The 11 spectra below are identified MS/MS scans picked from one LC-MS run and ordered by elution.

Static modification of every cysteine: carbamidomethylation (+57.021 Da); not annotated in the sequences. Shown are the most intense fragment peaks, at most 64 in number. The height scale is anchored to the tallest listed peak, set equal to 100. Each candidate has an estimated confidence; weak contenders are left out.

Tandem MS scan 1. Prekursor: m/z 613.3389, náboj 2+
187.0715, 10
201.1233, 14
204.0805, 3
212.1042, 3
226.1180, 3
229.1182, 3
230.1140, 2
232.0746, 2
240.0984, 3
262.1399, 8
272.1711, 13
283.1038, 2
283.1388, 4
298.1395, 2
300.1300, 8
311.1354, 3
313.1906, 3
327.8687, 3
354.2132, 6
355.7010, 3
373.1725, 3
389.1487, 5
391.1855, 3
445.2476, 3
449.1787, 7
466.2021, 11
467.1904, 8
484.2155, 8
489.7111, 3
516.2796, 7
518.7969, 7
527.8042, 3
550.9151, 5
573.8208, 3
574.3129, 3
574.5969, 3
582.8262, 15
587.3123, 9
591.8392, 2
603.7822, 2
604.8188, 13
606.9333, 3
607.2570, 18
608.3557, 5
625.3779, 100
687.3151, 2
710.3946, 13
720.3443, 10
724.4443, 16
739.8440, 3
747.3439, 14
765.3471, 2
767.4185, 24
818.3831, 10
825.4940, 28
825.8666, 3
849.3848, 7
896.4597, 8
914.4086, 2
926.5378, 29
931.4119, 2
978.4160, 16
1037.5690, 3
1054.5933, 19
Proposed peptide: [Carbamyl]-QQTTVPQKPR
Conf.: 99%
Chemical formula: C51H88N18O17
Fragment matches: 272.1711 is y2, 625.3779 is y5, 313.1906 is y5++, 724.4443 is y6, 825.4940 is y7, 926.5378 is y8, 1054.5933 is y9, 527.8042 is y9++, 300.1300 is b2, 608.3557 is y5-NH3, 354.2132 is y6-NH3++, 1037.5690 is y9-NH3, 518.7969 is y9-H2O++, 283.1038 is b2-NH3, 484.2155 is b4-H2O, 604.8188 is parent-NH3++, 201.1233 is int(TV), 212.1042 is int(QT-H2O), 226.1180 is int(PQ), 230.1140 is int(QT)

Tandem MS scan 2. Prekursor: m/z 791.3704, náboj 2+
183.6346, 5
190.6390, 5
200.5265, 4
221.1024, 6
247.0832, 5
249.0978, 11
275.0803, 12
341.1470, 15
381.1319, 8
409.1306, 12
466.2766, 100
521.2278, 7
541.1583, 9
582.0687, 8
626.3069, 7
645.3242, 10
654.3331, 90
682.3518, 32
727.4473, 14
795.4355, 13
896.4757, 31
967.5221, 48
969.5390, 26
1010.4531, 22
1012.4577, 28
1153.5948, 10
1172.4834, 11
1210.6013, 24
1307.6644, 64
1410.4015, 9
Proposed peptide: GGCPGGEATLSQ[Deamidated]PPPR
Conf.: 99%
Chemical formula: C65H104N20O24S
Fragment matches: 466.2766 is y4, 682.3518 is y6, 795.4355 is y7, 896.4757 is y8, 967.5221 is y9, 1153.5948 is y11, 1210.6013 is y12, 1307.6644 is y13, 654.3331 is y13++, 275.0803 is b3, 645.3242 is y13-H2O++, 247.0832 is a3, 341.1470 is int(PGGE)

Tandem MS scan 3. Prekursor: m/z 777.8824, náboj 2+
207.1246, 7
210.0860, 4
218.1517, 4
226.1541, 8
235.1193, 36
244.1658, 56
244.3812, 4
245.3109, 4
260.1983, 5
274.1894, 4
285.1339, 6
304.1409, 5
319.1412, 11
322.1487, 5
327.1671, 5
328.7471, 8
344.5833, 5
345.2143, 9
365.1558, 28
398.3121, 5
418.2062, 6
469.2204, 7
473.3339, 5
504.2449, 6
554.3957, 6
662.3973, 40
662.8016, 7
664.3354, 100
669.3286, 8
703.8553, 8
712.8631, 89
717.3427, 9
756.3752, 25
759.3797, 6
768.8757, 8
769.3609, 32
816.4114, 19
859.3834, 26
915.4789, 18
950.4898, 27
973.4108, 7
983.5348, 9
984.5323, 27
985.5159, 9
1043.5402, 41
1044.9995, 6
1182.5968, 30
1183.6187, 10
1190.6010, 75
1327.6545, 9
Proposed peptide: [Carbamyl]-SPHFQVVNEETPK
Conf.: 99%
Chemical formula: C68H103N19O23
Fragment matches: 244.1658 is y2, 345.2143 is y3, 717.3427 is y6, 816.4114 is y7, 915.4789 is y8, 1043.5402 is y9, 1190.6010 is y10, 1327.6545 is y11, 664.3354 is y11++, 712.8631 is y12++, 365.1558 is b3, 226.1541 is y2-H2O, 703.8553 is y12-H2O++, 210.0860 is b2-H2O, 768.8757 is parent-H2O++, 769.3609 is parent-NH3++, 207.1246 is int(PH-CO), 235.1193 is int(PH), 285.1339 is int(HF)

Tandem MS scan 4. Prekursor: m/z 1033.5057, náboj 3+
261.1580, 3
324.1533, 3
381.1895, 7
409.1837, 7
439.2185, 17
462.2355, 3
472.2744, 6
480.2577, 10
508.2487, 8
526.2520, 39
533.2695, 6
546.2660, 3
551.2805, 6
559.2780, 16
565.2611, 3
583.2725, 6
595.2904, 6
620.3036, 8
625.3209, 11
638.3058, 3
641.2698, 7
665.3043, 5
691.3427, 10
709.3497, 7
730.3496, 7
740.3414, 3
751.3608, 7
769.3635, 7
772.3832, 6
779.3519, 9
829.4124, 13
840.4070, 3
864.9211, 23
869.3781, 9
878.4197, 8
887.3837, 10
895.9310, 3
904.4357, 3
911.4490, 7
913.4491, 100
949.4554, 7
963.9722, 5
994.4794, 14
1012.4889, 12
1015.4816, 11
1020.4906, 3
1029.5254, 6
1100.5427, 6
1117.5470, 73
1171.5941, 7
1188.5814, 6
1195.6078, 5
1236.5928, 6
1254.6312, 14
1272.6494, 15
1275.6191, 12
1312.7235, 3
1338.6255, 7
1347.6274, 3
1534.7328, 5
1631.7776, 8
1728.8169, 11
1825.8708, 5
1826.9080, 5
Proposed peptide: IFPPETSASVAATPPPSTASAPAAVNSSASADK at M+1
Conf.: 90%
Chemical formula: C134H213N35O49
Fragment matches: 665.3043 is y7, 779.3519 is y8, 878.4197 is y9, 949.4554 is y10, 1020.4906 is y11, 1117.5470 is y12, 559.2780 is y12++, 1188.5814 is y13, 1275.6191 is y14, 638.3058 is y14++, 1534.7328 is y17, 1631.7776 is y18, 1728.8169 is y19, 864.9211 is y19++, 1825.8708 is y20, 913.4491 is y20++, 963.9722 is y21++, 261.1580 is b2, 772.3832 is b7, 1029.5254 is b10, 1100.5427 is b11, 1171.5941 is b12, 1272.6494 is b13, 324.1533 is y7-H2O++, 904.4357 is y20-H2O++, 1254.6312 is b13-H2O, 551.2805 is int(PPPSTA), 583.2725 is int(PPETSA)

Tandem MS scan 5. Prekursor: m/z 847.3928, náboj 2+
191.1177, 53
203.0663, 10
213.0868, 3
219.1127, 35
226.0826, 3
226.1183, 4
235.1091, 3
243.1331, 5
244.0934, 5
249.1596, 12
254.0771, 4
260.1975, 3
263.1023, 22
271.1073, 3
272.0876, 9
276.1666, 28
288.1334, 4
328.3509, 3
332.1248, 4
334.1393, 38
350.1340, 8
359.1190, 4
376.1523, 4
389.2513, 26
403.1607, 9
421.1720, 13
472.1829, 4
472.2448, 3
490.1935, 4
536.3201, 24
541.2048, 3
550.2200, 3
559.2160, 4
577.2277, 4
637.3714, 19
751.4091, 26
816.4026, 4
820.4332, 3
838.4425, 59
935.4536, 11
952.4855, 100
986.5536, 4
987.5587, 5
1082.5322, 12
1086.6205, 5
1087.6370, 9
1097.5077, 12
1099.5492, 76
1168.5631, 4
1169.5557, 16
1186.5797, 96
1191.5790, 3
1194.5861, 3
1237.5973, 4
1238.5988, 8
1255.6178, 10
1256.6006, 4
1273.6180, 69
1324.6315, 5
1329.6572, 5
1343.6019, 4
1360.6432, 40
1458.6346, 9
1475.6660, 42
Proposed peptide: AFN[Deamidated]SSSFNSNTFLTR
Conf.: 99%
Chemical formula: C74H108N20O26
Fragment matches: 276.1666 is y2, 389.2513 is y3, 536.3201 is y4, 637.3714 is y5, 751.4091 is y6, 838.4425 is y7, 952.4855 is y8, 1099.5492 is y9, 1186.5797 is y10, 1273.6180 is y11, 1360.6432 is y12, 1475.6660 is y13, 219.1127 is b2, 334.1393 is b3, 421.1720 is b4, 820.4332 is y7-H2O, 935.4536 is y8-NH3, 1082.5322 is y9-NH3, 1169.5557 is y10-NH3, 1255.6178 is y11-H2O, 1256.6006 is y11-NH3, 403.1607 is b4-H2O, 490.1935 is b5-H2O, 577.2277 is b6-H2O, 191.1177 is a2, 203.0663 is int(N[Deamidated]S), 235.1091 is int(SF), 263.1023 is int(FN[Deamidated]), 332.1248 is int(FN[Deamidated]S-H2O), 350.1340 is int(FN[Deamidated]S)

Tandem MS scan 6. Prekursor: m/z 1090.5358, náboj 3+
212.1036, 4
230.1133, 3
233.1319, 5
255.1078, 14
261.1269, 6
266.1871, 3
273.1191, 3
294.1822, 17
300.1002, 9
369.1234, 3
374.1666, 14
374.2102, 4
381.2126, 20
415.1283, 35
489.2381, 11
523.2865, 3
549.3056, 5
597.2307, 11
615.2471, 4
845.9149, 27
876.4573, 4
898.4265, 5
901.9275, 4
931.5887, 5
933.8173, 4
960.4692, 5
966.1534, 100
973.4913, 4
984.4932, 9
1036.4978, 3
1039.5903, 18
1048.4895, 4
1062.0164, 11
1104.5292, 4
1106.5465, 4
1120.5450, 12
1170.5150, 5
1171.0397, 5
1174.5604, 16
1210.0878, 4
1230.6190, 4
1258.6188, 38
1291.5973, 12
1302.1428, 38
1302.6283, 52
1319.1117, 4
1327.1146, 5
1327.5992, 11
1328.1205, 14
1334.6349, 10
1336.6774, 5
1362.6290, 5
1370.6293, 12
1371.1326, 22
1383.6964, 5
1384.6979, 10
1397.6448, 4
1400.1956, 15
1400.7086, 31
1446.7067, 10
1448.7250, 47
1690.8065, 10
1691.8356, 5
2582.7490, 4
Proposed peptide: [Carbamyl]-TQTPPVSPAPQPTEERLPSSPVYEDAASFK
Conf.: 90%
Chemical formula: C144H221N37O50
Fragment matches: 294.1822 is y2, 381.2126 is y3, 523.2865 is y5, 1397.6448 is y13, 1062.0164 is y19++, 1210.0878 is y22++, 1258.6188 is y23++, 1302.1428 is y24++, 1400.1956 is y26++, 1448.7250 is y27++, 966.1534 is y27+++, 273.1191 is b2, 374.1666 is b3, 255.1078 is b2-H2O, 212.1036 is int(AAS-H2O), 230.1133 is int(AAS), 549.3056 is int(PPVSPA), 1400.7086 is y26++ M+1

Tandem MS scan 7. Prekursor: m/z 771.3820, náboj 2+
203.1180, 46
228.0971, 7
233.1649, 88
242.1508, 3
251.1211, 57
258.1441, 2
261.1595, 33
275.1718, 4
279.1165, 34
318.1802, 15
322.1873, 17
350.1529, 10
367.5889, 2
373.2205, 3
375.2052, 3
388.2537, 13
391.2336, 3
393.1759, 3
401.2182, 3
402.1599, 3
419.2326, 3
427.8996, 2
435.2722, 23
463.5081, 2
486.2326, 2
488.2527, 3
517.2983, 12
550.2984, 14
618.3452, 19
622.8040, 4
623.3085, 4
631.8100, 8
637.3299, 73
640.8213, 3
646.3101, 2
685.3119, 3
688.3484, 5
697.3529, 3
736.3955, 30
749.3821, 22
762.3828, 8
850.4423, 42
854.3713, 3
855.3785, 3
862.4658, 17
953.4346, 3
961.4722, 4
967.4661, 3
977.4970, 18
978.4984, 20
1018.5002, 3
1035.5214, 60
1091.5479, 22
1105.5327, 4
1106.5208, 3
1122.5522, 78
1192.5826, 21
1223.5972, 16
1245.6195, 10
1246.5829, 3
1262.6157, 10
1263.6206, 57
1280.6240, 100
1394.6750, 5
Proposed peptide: FLGTSGQNVSDIFR at M+1
Conf.: 90%
Chemical formula: C68H105N19O22
Fragment matches: 322.1873 is y2, 435.2722 is y3, 550.2984 is y4, 637.3299 is y5, 736.3955 is y6, 850.4423 is y7, 978.4984 is y8, 1035.5214 is y9, 1122.5522 is y10, 1223.5972 is y11, 1280.6240 is y12, 640.8213 is y12++, 697.3529 is y13++, 261.1595 is b2, 318.1802 is b3, 419.2326 is b4, 1106.5208 is b11, 961.4722 is y8-NH3, 1018.5002 is y9-NH3, 1105.5327 is y10-NH3, 1262.6157 is y12-H2O, 631.8100 is y12-H2O++, 688.3484 is y13-H2O++, 401.2182 is b4-H2O, 488.2527 is b5-H2O, 233.1649 is a2, 391.2336 is a4, 762.3828 is parent-NH3++, 1263.6206 is y12-H2O M+1

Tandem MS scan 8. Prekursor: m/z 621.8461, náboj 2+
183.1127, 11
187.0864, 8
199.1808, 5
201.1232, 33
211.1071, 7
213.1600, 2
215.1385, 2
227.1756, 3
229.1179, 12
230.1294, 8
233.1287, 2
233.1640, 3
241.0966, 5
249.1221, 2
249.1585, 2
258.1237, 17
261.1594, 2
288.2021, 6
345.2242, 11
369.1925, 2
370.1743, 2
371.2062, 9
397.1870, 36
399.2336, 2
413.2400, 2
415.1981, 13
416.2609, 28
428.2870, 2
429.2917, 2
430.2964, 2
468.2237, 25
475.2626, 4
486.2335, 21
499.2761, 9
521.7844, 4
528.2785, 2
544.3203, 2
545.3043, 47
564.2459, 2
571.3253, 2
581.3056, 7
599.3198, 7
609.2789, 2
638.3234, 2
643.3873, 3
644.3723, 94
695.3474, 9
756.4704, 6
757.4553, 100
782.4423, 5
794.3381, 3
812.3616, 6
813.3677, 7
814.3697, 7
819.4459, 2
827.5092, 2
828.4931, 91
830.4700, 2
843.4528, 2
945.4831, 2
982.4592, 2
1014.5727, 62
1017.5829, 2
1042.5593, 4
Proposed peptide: EVWALVQ[Deamidated]AGIR
Conf.: 99%
Chemical formula: C57H91N15O16
Fragment matches: 288.2021 is y2, 345.2242 is y3, 416.2609 is y4, 545.3043 is y5, 644.3723 is y6, 757.4553 is y7, 828.4931 is y8, 1014.5727 is y9, 229.1179 is b2, 415.1981 is b3, 486.2335 is b4, 599.3198 is b5, 399.2336 is y4-NH3, 528.2785 is y5-NH3, 499.2761 is y9-NH3++, 211.1071 is b2-H2O, 397.1870 is b3-H2O, 468.2237 is b4-H2O, 581.3056 is b5-H2O, 201.1232 is a2, 571.3253 is a5, 213.1600 is int(LV), 230.1294 is int(WA-CO), 258.1237 is int(WA), 371.2062 is int(WAL), 413.2400 is int(ALVQ[Deamidated])

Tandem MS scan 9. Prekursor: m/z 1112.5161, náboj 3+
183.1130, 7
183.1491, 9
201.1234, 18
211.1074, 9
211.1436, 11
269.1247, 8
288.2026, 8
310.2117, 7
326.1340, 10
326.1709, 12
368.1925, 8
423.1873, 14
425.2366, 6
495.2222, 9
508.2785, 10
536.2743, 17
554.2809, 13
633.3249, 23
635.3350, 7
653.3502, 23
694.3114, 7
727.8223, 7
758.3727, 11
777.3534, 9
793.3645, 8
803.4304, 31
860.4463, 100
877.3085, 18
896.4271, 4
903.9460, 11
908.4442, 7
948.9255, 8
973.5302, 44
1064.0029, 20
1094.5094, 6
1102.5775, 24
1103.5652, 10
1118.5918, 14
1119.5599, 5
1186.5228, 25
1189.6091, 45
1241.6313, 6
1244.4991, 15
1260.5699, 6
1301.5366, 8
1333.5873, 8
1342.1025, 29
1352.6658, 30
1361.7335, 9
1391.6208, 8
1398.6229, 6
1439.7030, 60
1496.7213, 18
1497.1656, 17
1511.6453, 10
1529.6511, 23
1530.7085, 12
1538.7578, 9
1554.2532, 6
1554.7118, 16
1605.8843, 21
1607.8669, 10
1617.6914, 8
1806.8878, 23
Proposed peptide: EVDPLVYNMSHEDPGNVSYSEIGGLSEQ[Deamidated]IR
Conf.: 99%
Chemical formula: C143H219N37O53S
Fragment matches: 288.2026 is y2, 633.3249 is y5, 803.4304 is y7, 860.4463 is y8, 973.5302 is y9, 1102.5775 is y10, 1189.6091 is y11, 1352.6658 is y12, 1439.7030 is y13, 1538.7578 is y14, 1806.8878 is y17, 903.9460 is y17++, 1094.5094 is y20++, 1260.5699 is y23++, 1342.1025 is y24++, 1391.6208 is y25++, 554.2809 is b5, 653.3502 is b6, 1529.6511 is b13, 948.9255 is b17++, 1333.5873 is y24-NH3++, 211.1074 is b2-H2O, 326.1340 is b3-H2O, 423.1873 is b4-H2O, 536.2743 is b5-H2O, 635.3350 is b6-H2O, 1511.6453 is b13-H2O, 201.1234 is a2, 183.1491 is int(PL-CO), 211.1436 is int(PL), 269.1247 is int(PGN), 310.2117 is int(PLV), 326.1709 is int(DPL), 368.1925 is int(PGNV), 425.2366 is int(VDPL)

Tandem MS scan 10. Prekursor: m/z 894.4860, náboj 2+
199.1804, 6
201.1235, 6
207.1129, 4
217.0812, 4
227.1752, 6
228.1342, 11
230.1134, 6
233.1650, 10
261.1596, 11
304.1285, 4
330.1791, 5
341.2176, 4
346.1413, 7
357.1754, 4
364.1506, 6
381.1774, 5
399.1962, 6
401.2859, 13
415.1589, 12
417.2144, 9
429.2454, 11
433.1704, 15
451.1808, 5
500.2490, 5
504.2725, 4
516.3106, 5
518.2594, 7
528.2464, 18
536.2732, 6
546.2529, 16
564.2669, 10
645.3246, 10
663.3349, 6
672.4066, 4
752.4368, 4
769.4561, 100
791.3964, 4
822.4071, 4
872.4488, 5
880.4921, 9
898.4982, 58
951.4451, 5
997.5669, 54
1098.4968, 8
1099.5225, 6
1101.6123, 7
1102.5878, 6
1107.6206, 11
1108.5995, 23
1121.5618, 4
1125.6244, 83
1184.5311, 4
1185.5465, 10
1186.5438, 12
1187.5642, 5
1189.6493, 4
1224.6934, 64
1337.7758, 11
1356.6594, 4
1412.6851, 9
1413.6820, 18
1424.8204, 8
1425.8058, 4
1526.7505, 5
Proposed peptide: ESFSLVQVQ[Deamidated]PGVDIIR
Conf.: 99%
Chemical formula: C80H130N20O26
Fragment matches: 401.2859 is y3, 516.3106 is y4, 672.4066 is y6, 769.4561 is y7, 898.4982 is y8, 997.5669 is y9, 1125.6244 is y10, 1224.6934 is y11, 1337.7758 is y12, 1424.8204 is y13, 217.0812 is b2, 364.1506 is b3, 451.1808 is b4, 564.2669 is b5, 663.3349 is b6, 791.3964 is b7, 752.4368 is y7-NH3, 880.4921 is y8-H2O, 1107.6206 is y10-H2O, 1108.5995 is y10-NH3, 346.1413 is b3-H2O, 433.1704 is b4-H2O, 546.2529 is b5-H2O, 645.3246 is b6-H2O, 872.4488 is b8-H2O, 1099.5225 is b10-NH3, 536.2732 is a5, 199.1804 is int(II-CO), 201.1235 is int(SL), 227.1752 is int(II), 228.1342 is int(VQ), 341.2176 is int(LVQ), 357.1754 is int(QVQ[Deamidated])

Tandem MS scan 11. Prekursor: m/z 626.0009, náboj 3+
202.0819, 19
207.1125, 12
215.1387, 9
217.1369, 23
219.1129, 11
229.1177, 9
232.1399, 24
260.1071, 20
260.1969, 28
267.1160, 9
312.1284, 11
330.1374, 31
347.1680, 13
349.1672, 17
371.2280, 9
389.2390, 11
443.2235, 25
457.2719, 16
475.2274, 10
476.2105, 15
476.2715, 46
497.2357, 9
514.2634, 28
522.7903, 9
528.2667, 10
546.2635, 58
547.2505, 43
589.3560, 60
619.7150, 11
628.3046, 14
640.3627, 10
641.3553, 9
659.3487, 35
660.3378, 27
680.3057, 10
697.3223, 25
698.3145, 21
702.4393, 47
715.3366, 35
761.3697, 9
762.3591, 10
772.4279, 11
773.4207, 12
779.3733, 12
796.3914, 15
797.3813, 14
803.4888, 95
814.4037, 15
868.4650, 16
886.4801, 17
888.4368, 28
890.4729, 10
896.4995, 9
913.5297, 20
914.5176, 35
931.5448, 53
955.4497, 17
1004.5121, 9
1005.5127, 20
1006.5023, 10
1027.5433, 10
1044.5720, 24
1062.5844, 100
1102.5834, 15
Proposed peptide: NSQLANSVMQTLLSQ[Deamidated]LK
Conf.: 99%
Chemical formula: C79H138N22O28S
Fragment matches: 260.1969 is y2, 389.2390 is y3, 476.2715 is y4, 589.3560 is y5, 702.4393 is y6, 803.4888 is y7, 931.5448 is y8, 1062.5844 is y9, 202.0819 is b2, 330.1374 is b3, 443.2235 is b4, 514.2634 is b5, 628.3046 is b6, 715.3366 is b7, 814.4037 is b8, 371.2280 is y3-H2O, 913.5297 is y8-H2O, 914.5176 is y8-NH3, 457.2719 is y8-H2O++, 1044.5720 is y9-H2O, 522.7903 is y9-H2O++, 312.1284 is b3-H2O, 497.2357 is b5-NH3, 697.3223 is b7-H2O, 698.3145 is b7-NH3, 796.3914 is b8-H2O, 797.3813 is b8-NH3, 215.1387 is int(TL), 260.1071 is int(MQ)

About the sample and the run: The sample was prepared from Homo sapiens. Enzyme used for proteolysis: trypsin. Fragmentation mode: HCD.